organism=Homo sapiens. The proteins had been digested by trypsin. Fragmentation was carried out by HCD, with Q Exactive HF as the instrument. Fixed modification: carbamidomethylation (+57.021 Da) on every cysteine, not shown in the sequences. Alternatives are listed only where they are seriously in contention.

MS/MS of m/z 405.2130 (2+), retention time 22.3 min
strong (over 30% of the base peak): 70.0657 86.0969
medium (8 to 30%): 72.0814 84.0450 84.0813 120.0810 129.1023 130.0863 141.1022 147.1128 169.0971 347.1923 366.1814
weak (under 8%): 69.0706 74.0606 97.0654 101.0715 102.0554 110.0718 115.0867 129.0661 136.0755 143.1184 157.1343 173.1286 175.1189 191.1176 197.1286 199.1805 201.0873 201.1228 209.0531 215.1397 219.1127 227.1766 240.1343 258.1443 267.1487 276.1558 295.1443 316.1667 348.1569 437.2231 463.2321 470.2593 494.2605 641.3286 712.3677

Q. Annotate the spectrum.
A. y1 147.11; y2 276.16; y3 347.19; y4 494.26; y5 641.33; y6 712.37; b2 169.10; b3 316.17; b4 463.23; y1-H2O 129.10; y1-NH3 130.09; y2-H2O 258.14; a2 141.10; int. AF-CO 191.12; int. AE 201.09; int. AF 219.11; int. FF-CO 267.15; int. FF 295.14; int. FAE 348.16; int. AFF 366.18; immonium P 70.07; immonium E-H2O 84.05; immonium K-NH3 84.08; immonium E 102.06; immonium F 120.08

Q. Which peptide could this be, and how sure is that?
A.
#1 PAFFAEK, 99%

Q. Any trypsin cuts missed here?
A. No missed cleavages.

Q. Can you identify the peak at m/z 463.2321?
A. The annotation at m/z 463.2321 is b4, which stands for the first 4 residues (PAFF), charge 1+.

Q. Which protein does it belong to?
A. Annexin A1 (ANXA1, P04083), residues 275 to 281.

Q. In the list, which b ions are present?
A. b2, b3 and b4.